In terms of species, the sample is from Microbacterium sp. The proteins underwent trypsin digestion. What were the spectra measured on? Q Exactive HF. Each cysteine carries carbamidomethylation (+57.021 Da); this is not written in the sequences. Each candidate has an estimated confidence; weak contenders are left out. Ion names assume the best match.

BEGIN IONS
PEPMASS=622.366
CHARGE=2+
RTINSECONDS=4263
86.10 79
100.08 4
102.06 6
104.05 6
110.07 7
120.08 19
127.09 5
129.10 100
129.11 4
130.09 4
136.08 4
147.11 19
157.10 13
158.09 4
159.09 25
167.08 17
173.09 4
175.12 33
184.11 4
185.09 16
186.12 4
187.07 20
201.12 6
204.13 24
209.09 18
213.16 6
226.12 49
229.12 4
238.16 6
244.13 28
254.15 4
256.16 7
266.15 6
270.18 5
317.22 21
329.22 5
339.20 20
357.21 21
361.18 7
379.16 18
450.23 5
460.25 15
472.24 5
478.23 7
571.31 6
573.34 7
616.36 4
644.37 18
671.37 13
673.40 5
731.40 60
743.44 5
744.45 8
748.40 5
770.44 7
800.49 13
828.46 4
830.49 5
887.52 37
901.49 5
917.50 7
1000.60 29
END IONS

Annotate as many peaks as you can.
| m/z | ion |
|---|---|
| 86.10 | Imm-L/I |
| 102.06 | Imm-E |
| 129.10 | y1-18 |
| 130.09 | y1-17 |
| 147.11 | y1 |
| 186.12 | y2-18 |
| 204.13 | y2 |
| 226.12 | b2-18 |
| 244.13 | b2 |
| 270.18 | internal VLG |
| 317.22 | y3 |
| 329.22 | a3 |
| 339.20 | b3-18 |
| 357.21 | b3 |
| 616.36 | y6 |
| 800.49 | y8 |
| 828.46 | b8 |
| 887.52 | y9 |
| 1000.60 | y10 |

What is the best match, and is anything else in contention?
DKLSAIEAVLGK
Certainty: almost certain, 99%

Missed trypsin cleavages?
1, C-terminal to K2.

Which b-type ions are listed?
b2, b3 and b8.

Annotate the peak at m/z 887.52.
Identity of m/z 887.52: y9 - the last 9 residues (SAIEAVLGK), charge 1+.

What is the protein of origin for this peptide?
UvrABC system protein C (uvrC, A0A4Y4B2Y4, Microbacterium maritypicum), residues 235 to 246.